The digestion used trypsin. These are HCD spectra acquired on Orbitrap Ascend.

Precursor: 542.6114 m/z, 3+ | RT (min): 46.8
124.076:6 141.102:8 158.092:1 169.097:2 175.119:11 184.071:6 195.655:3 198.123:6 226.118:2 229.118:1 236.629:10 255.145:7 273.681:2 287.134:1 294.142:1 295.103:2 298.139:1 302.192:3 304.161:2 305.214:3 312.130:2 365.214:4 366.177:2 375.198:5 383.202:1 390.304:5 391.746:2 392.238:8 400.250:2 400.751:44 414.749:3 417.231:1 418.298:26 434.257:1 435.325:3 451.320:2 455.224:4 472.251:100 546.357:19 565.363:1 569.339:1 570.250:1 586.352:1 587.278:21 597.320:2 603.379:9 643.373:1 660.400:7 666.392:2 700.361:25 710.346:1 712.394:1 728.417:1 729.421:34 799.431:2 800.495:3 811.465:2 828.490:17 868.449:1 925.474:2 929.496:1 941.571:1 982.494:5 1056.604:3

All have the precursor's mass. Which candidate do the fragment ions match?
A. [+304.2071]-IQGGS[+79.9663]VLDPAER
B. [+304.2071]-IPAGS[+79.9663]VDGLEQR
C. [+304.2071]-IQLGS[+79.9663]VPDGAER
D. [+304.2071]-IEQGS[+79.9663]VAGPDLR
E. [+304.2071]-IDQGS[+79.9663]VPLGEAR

A, that is, [+304.2071]-IQGGS[+79.9663]VLDPAER. Count of matched b and y ions: 13 for A, 2 for B, 5 for C, 2 for D and 3 for E.

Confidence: confident
Fragment matches:
- 175.119: y1
- 304.161: y2
- 375.198: y3
- 472.251: y4
- 236.629: y4^2
- 587.278: y5
- 294.142: y5^2
- 700.361: y6
- 799.431: y7
- 418.298: b1
- 546.357: b2
- 603.379: b3
- 660.400: b4
- 158.092: y1-17
- 287.134: y2-17
- 455.224: y4-17
- 570.250: y5-17
- 868.449: y8-98
- 925.474: y9-98
- 982.494: y10-98
- 586.352: b3-17
- 643.373: b4-17
- 729.421: b5-98
- 828.490: b6-98
- 941.571: b7-98
- 1056.604: b8-98
- 390.304: a1
- 141.102: internal PA-28
- 169.097: internal PA
- 229.118: internal LD
- 298.139: internal PAE
- 305.214: cleaved tag